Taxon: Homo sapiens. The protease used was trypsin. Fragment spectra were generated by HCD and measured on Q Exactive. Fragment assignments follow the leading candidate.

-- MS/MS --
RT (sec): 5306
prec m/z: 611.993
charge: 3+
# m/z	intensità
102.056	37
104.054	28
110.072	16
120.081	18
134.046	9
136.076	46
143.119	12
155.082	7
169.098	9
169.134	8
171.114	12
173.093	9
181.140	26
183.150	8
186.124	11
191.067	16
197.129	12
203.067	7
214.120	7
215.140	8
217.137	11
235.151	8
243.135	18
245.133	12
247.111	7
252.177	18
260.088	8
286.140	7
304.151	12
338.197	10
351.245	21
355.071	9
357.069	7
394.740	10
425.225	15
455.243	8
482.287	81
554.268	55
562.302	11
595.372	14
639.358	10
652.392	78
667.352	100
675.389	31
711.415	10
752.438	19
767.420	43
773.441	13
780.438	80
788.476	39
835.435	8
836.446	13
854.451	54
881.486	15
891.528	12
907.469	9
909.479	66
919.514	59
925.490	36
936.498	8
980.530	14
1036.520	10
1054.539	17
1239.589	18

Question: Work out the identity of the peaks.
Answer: y1 +R[Label:13C(6)] at 181.14, y2 +A at 252.18, y3 +V at 351.25, y4 +M at 482.29, y5 +I at 595.37, y6 +G at 652.39, y7 +D at 767.42, y8 +S at 854.45, y9 +A at 925.49, y10 +E at 1054.54, b3 +R[Label:13C(6)]FD at 425.23, b4 +E at 554.27, b5 +I at 667.35, b6 +L at 780.44, b7 +E at 909.48, b7++ at 455.24, b11 at 1239.59, y2-NH3 at 235.15, y8-H2O at 836.45, y10-H2O at 1036.52, a5 at 639.36, a6 at 752.44, a7 at 881.49, GI-CO internal at 143.12, GI internal at 171.11, SD internal at 203.07, EI-CO internal at 215.14, IM-CO internal at 217.14, EI internal at 243.14, IM internal at 245.13, SDG internal at 260.09, DGI internal at 286.14, imm E at 102.06, imm M at 104.05, imm F at 120.08

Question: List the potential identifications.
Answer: R[Label:13C(6)]FDEILEASDGIMVAR[Label:13C(6)] (high, 99%)

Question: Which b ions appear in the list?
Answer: b3, b4, b5, b6, b7 and b11.

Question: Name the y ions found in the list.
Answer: y1, y2, y3, y4, y5, y6, y7, y8, y9 and y10.